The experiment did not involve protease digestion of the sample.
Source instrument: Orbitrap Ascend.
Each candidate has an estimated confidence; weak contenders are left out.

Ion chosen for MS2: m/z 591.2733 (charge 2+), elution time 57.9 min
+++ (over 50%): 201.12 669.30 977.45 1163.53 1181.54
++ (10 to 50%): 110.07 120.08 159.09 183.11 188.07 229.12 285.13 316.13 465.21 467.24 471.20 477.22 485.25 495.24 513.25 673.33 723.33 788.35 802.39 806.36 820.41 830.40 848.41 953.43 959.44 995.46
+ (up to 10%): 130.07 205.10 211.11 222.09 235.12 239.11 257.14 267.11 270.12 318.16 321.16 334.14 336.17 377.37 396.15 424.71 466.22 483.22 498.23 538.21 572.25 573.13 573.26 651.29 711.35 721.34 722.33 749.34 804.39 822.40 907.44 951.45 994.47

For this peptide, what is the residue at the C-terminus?
Tryptophan, written W.

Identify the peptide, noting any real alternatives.
1. EVFHPTHEW | confident, 99%

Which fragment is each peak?
| m/z | ion |
|---|---|
| 110.07 | imm(H) |
| 120.08 | imm(F) |
| 159.09 | imm(W) |
| 201.12 | a2 |
| 205.10 | y1 |
| 211.11 | b2-H2O |
| 229.12 | b2 |
| 235.12 | internal-HP |
| 239.11 | internal-TH |
| 257.14 | internal-FH-CO |
| 267.11 | internal-HE |
| 285.13 | internal-FH |
| 316.13 | y2-H2O |
| 318.16 | internal-HPT-H2O |
| 334.14 | y2 |
| 336.17 | internal-HPT |
| 424.71 | b7^2 |
| 465.21 | internal-PTHE |
| 471.20 | y3 |
| 477.22 | y7^2 |
| 485.25 | a4 |
| 495.24 | b4-H2O |
| 513.25 | b4 |
| 572.25 | y4 |
| 651.29 | y5-H2O |
| 669.30 | y5 |
| 711.35 | b6 |
| 788.35 | y6-H2O |
| 806.36 | y6 |
| 820.41 | a7 |
| 830.40 | b7-H2O |
| 848.41 | b7 |
| 953.43 | y7 |
| 959.44 | b8-H2O |
| 977.45 | b8 |
| 1181.54 | p |

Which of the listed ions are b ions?
b2, b4, b6, b7 and b8.

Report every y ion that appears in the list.
y1, y2, y3, y4, y5, y6 and y7.

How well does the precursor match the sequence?
The theoretical value, m/z 591.2724, yields a relative error of +1.6 ppm.

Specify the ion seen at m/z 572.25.
m/z 572.25 is assigned as y4, that is, the last 4 residues (THEW), charge 1+.